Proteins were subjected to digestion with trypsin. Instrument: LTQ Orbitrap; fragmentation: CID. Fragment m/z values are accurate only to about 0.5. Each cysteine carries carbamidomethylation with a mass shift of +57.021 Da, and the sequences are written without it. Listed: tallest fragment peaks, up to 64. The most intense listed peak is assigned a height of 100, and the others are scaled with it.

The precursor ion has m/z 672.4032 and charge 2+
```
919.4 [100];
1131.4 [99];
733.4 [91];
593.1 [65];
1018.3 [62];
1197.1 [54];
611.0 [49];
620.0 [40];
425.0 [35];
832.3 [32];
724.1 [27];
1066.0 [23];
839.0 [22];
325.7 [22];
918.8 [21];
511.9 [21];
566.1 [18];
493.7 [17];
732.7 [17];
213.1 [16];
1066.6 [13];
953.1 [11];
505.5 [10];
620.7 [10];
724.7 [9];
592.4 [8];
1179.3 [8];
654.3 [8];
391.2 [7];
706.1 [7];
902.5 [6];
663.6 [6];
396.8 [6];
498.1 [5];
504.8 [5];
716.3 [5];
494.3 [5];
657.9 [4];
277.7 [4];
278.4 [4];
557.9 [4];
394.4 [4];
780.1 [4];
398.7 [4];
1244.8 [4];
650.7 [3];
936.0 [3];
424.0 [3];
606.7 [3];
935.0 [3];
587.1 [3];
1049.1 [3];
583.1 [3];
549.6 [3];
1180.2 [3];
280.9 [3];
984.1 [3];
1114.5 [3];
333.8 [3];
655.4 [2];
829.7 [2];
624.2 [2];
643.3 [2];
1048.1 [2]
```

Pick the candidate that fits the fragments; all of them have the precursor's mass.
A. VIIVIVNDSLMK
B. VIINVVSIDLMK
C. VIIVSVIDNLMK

C
Count the b and y ions that match: 11 for A, 10 for B and 17 for C.

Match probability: 0.99
Fragment matches: y8 (919.4), y10 (1131.4), y6 (733.4), y9 (1018.3), b6 (611.0), y5 (620.0), b4 (425.0), y7 (832.3), y10++ (566.1), b2 (213.1), b10 (1066.6), y3 (391.2), y8-NH3 (902.5), y6-NH3 (716.3), b5-H2O (494.3), y11 (1244.8), y10-NH3 (1114.5)